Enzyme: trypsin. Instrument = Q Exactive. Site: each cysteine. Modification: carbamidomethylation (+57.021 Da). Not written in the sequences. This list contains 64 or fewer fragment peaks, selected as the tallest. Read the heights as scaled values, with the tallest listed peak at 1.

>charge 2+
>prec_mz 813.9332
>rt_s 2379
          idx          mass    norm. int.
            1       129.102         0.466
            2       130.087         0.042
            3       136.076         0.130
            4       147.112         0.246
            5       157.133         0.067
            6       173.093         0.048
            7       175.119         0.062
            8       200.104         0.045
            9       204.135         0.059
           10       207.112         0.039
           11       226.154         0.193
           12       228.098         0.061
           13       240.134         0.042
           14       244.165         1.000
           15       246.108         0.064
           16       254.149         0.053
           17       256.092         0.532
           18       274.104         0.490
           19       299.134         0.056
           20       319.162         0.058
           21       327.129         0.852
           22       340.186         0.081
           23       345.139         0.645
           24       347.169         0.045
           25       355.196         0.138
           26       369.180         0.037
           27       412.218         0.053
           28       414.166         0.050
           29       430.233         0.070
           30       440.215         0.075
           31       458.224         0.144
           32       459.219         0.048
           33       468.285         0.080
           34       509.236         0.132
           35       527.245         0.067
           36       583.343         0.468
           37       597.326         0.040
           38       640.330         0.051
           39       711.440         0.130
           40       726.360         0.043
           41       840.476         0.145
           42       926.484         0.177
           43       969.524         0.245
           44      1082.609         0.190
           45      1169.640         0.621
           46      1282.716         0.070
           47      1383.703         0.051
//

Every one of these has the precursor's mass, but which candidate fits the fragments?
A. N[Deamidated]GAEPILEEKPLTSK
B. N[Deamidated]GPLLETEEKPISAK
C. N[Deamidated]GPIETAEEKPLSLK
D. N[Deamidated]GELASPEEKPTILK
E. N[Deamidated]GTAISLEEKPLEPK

N[Deamidated]GTAISLEEKPLEPK, listed as E. Matched b and y ions per candidate: 1 for A, 2 for B, 1 for C, 1 for D and 13 for E.

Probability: 98%
Labelled peaks: 147.112 is y1; 244.165 is y2; 583.343 is y5; 711.440 is y6; 840.476 is y7; 969.524 is y8; 1082.609 is y9; 1169.640 is y10; 1282.716 is y11; 274.104 is b3; 345.139 is b4; 458.224 is b5; 1383.703 is b13; 129.102 is y1-18; 130.087 is y1-17; 226.154 is y2-18; 355.196 is y3-18; 468.285 is y4-18; 256.092 is b3-18; 327.129 is b4-18; 440.215 is b5-18; 527.245 is b6-18; 640.330 is b7-18; 246.108 is a3; 430.233 is a5; 173.093 is int(TA); 340.186 is int(PLE)